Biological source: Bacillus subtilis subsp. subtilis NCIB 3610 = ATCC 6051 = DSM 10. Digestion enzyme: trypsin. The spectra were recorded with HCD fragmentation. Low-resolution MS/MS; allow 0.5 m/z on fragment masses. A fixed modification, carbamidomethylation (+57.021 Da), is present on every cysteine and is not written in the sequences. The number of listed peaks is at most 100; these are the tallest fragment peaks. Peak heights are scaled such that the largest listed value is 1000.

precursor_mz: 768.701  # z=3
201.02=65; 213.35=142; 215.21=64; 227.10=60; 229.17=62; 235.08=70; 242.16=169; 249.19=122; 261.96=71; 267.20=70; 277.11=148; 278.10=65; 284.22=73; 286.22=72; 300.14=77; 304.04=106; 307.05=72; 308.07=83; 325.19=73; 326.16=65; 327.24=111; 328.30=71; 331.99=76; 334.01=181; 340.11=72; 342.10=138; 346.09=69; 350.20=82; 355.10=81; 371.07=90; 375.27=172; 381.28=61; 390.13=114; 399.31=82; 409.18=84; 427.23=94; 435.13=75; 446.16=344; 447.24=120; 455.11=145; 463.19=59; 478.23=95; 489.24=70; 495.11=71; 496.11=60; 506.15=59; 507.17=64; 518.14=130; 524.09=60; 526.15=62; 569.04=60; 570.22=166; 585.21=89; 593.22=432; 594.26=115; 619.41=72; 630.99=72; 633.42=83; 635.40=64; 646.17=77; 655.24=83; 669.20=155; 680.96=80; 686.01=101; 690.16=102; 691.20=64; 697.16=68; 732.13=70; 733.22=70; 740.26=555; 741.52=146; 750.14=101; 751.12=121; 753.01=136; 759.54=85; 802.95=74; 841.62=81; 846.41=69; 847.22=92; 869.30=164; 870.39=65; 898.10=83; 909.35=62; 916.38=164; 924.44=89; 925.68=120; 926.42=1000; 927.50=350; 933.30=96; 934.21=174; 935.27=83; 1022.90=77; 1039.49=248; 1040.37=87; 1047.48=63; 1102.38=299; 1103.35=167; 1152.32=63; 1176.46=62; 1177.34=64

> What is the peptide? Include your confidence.
ALGIDDPAYGEYLGEFFAAER (99%)

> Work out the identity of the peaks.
{"242.16": "b3", "304.04": "y2", "355.10": "b4", "375.27": "y3", "435.13": "y7++", "446.16": "y4", "447.24": "y4 13C", "478.23": "b10-H2O++", "585.21": "b6", "593.22": "y5", "594.26": "y5 13C", "633.42": "b12++", "740.26": "y6", "869.30": "y7", "870.39": "y7 13C", "916.38": "b9", "926.42": "y8", "927.50": "y8 13C", "1039.49": "y9", "1040.37": "y9 13C", "1102.38": "b11", "1103.35": "b11 13C"}

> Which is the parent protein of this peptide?
Phosphoserine phosphatase (serB, P94512), residues 106 to 126.

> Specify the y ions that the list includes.
y2, y3, y4, y5, y6, y7, y8 and y9.

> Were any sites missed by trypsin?
None were missed.